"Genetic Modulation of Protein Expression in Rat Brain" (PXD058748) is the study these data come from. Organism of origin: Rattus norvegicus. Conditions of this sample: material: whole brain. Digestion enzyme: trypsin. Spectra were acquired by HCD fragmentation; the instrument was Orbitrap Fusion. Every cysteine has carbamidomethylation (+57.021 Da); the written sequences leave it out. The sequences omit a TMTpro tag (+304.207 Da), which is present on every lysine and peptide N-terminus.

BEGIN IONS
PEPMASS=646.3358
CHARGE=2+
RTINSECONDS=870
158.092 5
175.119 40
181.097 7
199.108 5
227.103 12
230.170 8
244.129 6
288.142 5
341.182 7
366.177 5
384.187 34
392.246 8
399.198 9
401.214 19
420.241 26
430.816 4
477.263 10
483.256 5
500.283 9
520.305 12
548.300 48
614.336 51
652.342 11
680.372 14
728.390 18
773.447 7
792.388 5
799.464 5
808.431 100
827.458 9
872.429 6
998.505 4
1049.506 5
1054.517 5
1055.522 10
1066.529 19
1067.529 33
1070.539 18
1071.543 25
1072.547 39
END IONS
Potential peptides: {"DGAPM(ox)VPER": "99%"}
Calculated mass: 1290.6563 Da
Cleavages seen: 6 of 8
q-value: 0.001
Source protein: Microtubule-associated protein 6 (Map6, Q63560)
Protein positions: 780-788
Species: Rattus norvegicus
Residues the ladder does not order: P4-M5, P7-E8
Annotation: 175.119 y1, 401.214 y3, 500.283 y4, 872.429 y8, 420.241 b1, 477.263 b2, 548.300 b3, 792.388 b5, 158.092 y1-NH3, 384.187 y3-NH3, 483.256 y4-NH3, 680.372 y6-CH4SO, 399.198 y7-H2O 2+, 808.431 y8-CH4SO, 728.390 b5-CH4SO, 827.458 b6-CH4SO, 392.246 a1, 520.305 a3, 614.336 prec-CH4SO 2+